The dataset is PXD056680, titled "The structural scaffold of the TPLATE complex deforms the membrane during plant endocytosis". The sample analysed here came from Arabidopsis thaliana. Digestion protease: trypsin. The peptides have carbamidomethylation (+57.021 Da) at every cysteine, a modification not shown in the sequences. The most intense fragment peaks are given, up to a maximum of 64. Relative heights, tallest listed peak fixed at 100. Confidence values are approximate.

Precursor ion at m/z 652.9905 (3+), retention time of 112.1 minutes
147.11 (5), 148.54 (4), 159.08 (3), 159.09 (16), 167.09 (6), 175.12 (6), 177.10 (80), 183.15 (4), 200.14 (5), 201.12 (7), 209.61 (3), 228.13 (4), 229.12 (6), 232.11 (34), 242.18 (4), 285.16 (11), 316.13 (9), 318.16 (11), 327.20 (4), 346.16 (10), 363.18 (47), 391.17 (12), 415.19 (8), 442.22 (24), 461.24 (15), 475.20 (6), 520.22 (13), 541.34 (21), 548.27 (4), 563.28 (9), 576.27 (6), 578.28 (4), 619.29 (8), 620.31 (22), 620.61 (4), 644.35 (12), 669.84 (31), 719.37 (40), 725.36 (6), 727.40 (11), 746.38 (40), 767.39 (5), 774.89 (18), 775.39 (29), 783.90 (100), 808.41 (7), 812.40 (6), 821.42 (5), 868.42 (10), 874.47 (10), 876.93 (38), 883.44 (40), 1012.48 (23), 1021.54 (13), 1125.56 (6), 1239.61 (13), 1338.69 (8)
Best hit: DFQDLVNAHREIAGSER
Confidence in the match: 90%
Mods: none
Share of listed intensity explained: 31%
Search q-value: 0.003
Source protein: ABC-type xenobiotic transporter (AN1_LOCUS16293, A0A654FJ48)
Location: 818-834
Species: Arabidopsis thaliana
Stretches of unproven order: D1-Q3, D4-L5, A8-E16
Fragment matches: 175.12 y1, 285.16 VNA internal, 327.20 LVN internal, 442.22 DLVN internal, 563.28 y10^2, 620.31 y11^2, 669.84 y12^2, 774.89 y14-H2O^2, 775.39 y14-NH3^2, 783.90 y14^2, 1125.56 y10, 1239.61 y11, 1338.69 y12